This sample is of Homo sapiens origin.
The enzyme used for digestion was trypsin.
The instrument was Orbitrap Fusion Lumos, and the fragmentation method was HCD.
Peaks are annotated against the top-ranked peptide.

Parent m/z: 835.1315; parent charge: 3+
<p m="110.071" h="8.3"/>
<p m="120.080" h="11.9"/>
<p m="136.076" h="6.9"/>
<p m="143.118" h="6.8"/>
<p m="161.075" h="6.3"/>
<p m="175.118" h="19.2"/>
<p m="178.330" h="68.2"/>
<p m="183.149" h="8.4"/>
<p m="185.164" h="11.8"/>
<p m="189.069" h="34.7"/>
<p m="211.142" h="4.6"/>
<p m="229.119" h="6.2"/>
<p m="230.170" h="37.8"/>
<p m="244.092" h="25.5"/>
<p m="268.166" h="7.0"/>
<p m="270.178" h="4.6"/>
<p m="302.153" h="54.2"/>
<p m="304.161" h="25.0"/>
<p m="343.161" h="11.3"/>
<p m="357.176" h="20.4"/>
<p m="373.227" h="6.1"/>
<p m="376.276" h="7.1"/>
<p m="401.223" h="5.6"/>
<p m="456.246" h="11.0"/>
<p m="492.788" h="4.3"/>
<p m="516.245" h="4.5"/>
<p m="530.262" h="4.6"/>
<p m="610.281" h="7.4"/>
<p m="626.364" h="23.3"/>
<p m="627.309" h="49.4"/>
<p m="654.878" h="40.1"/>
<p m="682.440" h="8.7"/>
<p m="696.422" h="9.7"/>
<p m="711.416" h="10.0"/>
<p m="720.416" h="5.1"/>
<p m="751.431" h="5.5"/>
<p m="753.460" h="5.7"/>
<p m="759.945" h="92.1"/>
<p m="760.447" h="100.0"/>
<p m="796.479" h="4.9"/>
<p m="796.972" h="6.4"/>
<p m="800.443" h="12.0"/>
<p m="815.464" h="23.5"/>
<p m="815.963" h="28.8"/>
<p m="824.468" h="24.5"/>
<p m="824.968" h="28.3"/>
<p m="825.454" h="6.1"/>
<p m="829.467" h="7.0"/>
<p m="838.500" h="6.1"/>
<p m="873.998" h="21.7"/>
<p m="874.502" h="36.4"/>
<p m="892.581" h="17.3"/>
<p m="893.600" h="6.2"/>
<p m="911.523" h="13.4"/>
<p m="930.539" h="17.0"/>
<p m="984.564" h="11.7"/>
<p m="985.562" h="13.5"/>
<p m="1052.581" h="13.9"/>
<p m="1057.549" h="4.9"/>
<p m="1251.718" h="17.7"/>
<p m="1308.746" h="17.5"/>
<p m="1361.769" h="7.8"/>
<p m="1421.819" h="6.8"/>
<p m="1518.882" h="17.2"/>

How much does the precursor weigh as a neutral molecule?
The value is 2502.373 Da, the product of (m/z − 1.00728) and 3.

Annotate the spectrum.
175.118 y1, 304.161 y2, 627.309 y5, 984.564 y6, 492.788 y6 2+, 1251.718 y9, 626.364 y9 2+, 1308.746 y10, 654.878 y10 2+, 1421.819 y11, 711.416 y11 2+, 1518.882 y12, 759.945 y12 2+, 824.468 y13 2+, 873.998 y14 2+, 930.539 y15 2+, 189.069 b2, 302.153 b3, 401.223 b4, 516.245 b5, 610.281 y5-NH3, 751.431 y12-NH3 2+, 815.464 y13-H2O 2+, 985.562 y16-H2O 2+, 161.075 a2, 373.227 a4, 183.149 internal PL-CO, 211.142 internal PL, 229.119 internal VE, 244.092 internal DQ, 268.166 internal PLG, 270.178 internal GLV, 343.161 internal VDQ, 357.176 internal DQL, 456.246 internal LVDQ, 230.170 tag ion, 760.447 y12 2+ 13C, 815.963 y13-H2O 2+ 13C, 824.968 y13 2+ 13C, 874.502 y14 2+ 13C

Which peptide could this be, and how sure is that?
MGLVDQLVEPLGPGLK(tmt)PPEER
Reliability: confident

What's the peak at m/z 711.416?
At m/z 711.416: y11 2+, corresponding to the last 11 residues (LGPGLKPPEER), charge 2+.

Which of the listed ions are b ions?
b2, b3, b4 and b5.